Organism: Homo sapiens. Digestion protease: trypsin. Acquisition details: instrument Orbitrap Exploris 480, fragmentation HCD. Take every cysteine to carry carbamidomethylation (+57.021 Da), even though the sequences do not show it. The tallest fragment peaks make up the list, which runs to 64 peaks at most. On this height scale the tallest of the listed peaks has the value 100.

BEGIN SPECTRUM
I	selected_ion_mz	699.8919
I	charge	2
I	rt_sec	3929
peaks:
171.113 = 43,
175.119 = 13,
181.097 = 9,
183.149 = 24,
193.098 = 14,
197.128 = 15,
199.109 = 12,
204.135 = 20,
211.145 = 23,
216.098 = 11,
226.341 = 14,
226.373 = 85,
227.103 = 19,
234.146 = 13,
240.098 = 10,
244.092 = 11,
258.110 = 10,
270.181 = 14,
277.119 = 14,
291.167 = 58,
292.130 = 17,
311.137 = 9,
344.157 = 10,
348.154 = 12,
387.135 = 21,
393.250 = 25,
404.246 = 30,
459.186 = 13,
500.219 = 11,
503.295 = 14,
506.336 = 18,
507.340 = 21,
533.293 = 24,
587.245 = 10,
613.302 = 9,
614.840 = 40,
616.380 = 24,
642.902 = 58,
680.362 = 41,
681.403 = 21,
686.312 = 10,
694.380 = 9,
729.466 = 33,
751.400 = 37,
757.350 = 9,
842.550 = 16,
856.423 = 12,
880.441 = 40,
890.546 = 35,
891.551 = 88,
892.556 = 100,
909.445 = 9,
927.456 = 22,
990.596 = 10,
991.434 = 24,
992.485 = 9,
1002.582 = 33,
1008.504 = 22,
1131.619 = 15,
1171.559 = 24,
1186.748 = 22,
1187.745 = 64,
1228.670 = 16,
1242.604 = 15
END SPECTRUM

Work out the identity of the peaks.
175.119: y1+ +R, 503.295: y4+ +VTQ, 616.380: y5+ +L, 729.466: y6+ +L, 842.550: y7+ +I, 1002.582: y8+ +C, 1131.619: y9+ +E, 1228.670: y10+ +P, 614.840: y10++, 171.113: b2+ +GI

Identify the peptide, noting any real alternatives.
GIPECILLVTQR 0.99

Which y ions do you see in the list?
y1, y4, y5, y6, y7, y8, y9 and y10.

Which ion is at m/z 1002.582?
You are looking at y8+ at m/z 1002.582, which corresponds to the last 8 residues (CILLVTQR), charge 1+.

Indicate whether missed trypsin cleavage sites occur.
Zero missed sites.

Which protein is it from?
A-kinase anchor protein 13 (AKAP13, Q12802), residues 2138 to 2149 (shared; other genes: 1).